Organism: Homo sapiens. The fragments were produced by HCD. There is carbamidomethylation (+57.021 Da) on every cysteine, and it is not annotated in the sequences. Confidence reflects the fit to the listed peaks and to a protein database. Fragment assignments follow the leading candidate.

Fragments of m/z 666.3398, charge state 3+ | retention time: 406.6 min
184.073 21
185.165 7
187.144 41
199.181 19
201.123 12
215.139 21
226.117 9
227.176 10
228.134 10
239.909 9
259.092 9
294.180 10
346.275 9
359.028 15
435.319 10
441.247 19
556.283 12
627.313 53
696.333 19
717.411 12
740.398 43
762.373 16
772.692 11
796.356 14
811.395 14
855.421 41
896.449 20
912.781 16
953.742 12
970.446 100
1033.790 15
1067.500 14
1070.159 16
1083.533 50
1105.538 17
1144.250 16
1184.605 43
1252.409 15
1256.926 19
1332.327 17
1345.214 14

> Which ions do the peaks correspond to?
y2 at 294.180 | y3 at 441.247 | y4 at 556.283 | y6 at 740.398 | y7 at 855.421 | y8 at 970.446 | y9 at 1083.533 | y10 at 1184.605 | b2 at 228.134 | b6 at 627.313 | b7-H2O at 696.333 | b9-H2O at 896.449 | int(TL-CO) at 187.144 | int(VT) at 201.123 | int(TL) at 215.139

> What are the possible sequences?
1) VQGLNDSVTLDDLADFFK	99%

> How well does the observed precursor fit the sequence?
m/z calculated: 666.3336. Resulting error: +9.3 ppm.

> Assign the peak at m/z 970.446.
The ion at m/z 970.446 is y8, corresponding to the last 8 residues (DDLADFFK), charge 1+.

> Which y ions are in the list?
y2, y3, y4, y6, y7, y8, y9 and y10.